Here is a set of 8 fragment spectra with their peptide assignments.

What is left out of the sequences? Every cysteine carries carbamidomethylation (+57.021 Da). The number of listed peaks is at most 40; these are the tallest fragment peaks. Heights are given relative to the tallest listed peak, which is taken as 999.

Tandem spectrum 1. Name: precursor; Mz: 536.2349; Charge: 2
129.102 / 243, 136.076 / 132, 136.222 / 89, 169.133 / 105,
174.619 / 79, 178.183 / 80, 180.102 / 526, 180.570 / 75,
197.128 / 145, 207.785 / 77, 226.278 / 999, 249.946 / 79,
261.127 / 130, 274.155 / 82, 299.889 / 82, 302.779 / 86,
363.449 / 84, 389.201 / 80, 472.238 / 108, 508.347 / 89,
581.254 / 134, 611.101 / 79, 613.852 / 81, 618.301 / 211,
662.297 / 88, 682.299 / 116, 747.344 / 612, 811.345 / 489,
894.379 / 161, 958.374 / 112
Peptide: LM[Oxidation]ETCM[Oxidation]VR (confident)
Chemical formula: C41H74N12O15S3
Calculated mass: 1070.4559 Da
Interpreted peaks: 581.25 is y_4, 682.30 is y_5, 811.35 is y_6, 958.37 is y_7, 261.13 is b_2, 618.30 is y_5-CH4SO, 747.34 is y_6-CH4SO, 894.38 is y_7-CH4SO, 197.13 is b_2-CH4SO

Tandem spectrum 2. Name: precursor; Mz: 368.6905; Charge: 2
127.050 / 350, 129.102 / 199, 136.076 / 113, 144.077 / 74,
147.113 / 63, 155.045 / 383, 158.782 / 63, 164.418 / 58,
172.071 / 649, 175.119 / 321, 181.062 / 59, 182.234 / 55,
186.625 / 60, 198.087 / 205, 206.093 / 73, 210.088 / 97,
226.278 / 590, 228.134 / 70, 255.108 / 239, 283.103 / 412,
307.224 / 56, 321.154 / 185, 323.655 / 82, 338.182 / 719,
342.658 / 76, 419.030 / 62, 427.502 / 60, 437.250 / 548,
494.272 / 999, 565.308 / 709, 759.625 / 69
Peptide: GNAGVYR (confident)
Chemical formula: C31H49N11O10
Calculated mass: 735.3664 Da
Interpreted peaks: 175.12 is y_1, 338.18 is y_2, 437.25 is y_3, 494.27 is y_4, 565.31 is y_5, 172.07 is b_2, 321.15 is y_2-NH3, 155.05 is b_2-NH3, 283.10 is b_4-NH3, 144.08 is a_2, 228.13 is int AGV, 136.08 is immonium Y

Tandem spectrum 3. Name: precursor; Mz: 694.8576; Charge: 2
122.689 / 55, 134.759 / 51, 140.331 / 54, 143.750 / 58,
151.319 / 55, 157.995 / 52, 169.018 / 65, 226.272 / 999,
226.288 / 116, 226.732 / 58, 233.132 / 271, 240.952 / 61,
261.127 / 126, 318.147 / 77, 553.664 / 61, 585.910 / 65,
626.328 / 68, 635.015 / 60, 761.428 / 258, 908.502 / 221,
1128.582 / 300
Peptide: M[Oxidation]LGYFALTGLMR (probable)
Chemical formula: C63H101N15O16S2
Calculated mass: 1387.6992 Da
Interpreted peaks: 761.43 is y_7, 908.50 is y_8, 1128.58 is y_10, 261.13 is b_2, 318.15 is b_3, 233.13 is a_2

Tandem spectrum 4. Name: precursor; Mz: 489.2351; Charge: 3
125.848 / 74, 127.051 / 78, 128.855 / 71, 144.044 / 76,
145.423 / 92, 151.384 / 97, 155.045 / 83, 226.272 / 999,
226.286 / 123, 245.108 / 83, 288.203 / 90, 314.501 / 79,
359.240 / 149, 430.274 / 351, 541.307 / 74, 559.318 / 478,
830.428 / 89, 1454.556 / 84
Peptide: GNEYTAGDVEAALR (probable)
Chemical formula: C61H96N18O24
Calculated mass: 1464.6845 Da
Interpreted peaks: 288.20 is y_2, 359.24 is y_3, 430.27 is y_4, 559.32 is y_5, 830.43 is y_8, 541.31 is y_5-H2O, 155.05 is b_2-NH3

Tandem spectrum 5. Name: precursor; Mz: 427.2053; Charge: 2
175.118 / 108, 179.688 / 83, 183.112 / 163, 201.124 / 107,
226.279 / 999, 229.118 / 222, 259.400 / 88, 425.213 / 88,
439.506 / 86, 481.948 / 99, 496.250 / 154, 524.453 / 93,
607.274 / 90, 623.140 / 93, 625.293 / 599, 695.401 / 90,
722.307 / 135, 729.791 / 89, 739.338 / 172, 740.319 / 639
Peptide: LDEAYSR (confident)
Chemical formula: C36H56N10O14
Calculated mass: 852.3977 Da
Interpreted peaks: 175.12 is y_1, 425.21 is y_3, 496.25 is y_4, 625.29 is y_5, 740.32 is y_6, 229.12 is b_2, 722.31 is y_6-H2O, 201.12 is a_2

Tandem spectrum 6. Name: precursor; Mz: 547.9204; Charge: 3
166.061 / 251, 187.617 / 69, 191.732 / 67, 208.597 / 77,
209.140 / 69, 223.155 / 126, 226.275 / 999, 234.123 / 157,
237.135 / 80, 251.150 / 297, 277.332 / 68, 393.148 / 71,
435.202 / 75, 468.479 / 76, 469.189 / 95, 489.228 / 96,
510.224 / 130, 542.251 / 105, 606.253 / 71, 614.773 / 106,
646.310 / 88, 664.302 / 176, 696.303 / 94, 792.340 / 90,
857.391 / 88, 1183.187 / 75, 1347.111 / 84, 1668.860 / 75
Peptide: IHVGDAQESVHM[Oxidation]M[Oxidation]R (probable)
Chemical formula: C66H108N22O23S2
Calculated mass: 1640.7399 Da
Interpreted peaks: 469.19 is y_3, 606.25 is y_4, 792.34 is y_6, 696.30 is y_12++, 510.22 is y_13+++, 251.15 is b_2, 542.25 is y_4-CH4SO, 857.39 is y_7-CH4SO, 664.30 is y_12-CH4SO++, 223.16 is a_2

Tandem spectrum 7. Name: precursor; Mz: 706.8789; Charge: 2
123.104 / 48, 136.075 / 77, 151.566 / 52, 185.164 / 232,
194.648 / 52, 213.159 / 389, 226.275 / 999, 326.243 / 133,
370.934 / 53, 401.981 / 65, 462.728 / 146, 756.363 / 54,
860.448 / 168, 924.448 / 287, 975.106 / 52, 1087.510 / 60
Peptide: IVIYPAYLEM[Oxidation]GK (probable)
Chemical formula: C67H105N13O18S
Calculated mass: 1411.7421 Da
Interpreted peaks: 756.36 is y_6, 924.45 is y_8, 462.73 is y_8++, 1087.51 is y_9, 213.16 is b_2, 326.24 is b_3, 860.45 is y_8-CH4SO, 185.16 is a_2, 136.08 is immonium Y

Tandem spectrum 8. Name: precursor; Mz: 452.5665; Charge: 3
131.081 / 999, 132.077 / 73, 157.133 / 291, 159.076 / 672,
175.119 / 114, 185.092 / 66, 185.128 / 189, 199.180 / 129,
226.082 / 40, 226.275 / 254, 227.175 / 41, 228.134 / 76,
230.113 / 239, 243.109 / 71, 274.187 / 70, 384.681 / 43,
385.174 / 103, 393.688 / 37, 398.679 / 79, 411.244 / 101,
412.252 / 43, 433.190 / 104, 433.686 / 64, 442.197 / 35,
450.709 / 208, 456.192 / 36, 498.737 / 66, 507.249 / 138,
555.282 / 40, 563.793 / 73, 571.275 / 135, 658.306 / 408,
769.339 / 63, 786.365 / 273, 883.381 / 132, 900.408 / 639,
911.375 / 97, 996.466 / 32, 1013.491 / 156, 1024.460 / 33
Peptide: SAALINQSCHVR (confident)
Chemical formula: C55H94N20O18S
Calculated mass: 1354.6776 Da
Interpreted peaks: 175.12 is y_1, 274.19 is y_2, 411.24 is y_3, 571.28 is y_4, 658.31 is y_5, 786.37 is y_6, 393.69 is y_6++, 900.41 is y_7, 450.71 is y_7++, 1013.49 is y_8, 507.25 is y_8++, 563.79 is y_9++, 159.08 is b_2, 230.11 is b_3, 769.34 is y_6-NH3, 384.68 is y_6-H2O++, 385.17 is y_6-NH3++, 883.38 is y_7-NH3, 442.20 is y_7-NH3++, 996.47 is y_8-NH3, 498.74 is y_8-NH3++, 555.28 is y_9-NH3++, 131.08 is a_2, 157.13 is int AL-CO, 185.13 is int AL, 199.18 is int LI-CO, 227.18 is int LI, 228.13 is int IN, 243.11 is int NQ, 412.25 is int ALIN

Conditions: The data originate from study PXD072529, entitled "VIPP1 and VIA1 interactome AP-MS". The study covers Synechocystis sp. PCC 6803 and Chlamydomonas reinhardtii. Experimental condition: extract: co-immunoprecipitation eluate, in-gel trypsin digest. The proteins underwent trypsin digestion. Fragmented by HCD.